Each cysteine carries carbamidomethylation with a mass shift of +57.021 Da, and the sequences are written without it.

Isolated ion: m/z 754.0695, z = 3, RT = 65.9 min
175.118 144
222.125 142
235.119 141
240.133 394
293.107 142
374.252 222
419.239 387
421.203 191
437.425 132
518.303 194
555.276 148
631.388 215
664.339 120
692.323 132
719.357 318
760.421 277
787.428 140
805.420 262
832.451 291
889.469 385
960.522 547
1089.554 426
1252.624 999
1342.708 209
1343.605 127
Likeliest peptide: HPETGAVIIGPNELITEDKAR
Confidence in the match: highly likely
Modifications: none
Chemical formula: C98H162N28O33
Calculated monoisotopic mass: 2259.1859 Da
Explained intensity: 30%
Bond coverage: 8 of 20
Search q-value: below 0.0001
Protein: DNA-directed RNA polymerase subunit beta' (rpoC, Q04IK7)
Species: Streptococcus pneumoniae
Precursor neutral mass: 2259.187 Da
Peak annotations: y1 at 175.12, y3 at 374.25, y6 at 719.36, y7 at 832.45, y12 at 1342.71, b2 at 235.12, b7 at 692.32, b8 at 805.42, a7 at 664.34, int PETGAV at 555.28

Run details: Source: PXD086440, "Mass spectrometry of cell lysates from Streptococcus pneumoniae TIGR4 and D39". Species in the dataset: Streptococcus pneumoniae TIGR4 and Streptococcus pneumoniae D39. The sample: strain: D39; genotype: wild type; material: cell lysate; extract: size-exclusion fractions 4-5, >10 kDa, SDS-PAGE band. The digestion used trypsin. Acquisition was done on Q Exactive HF.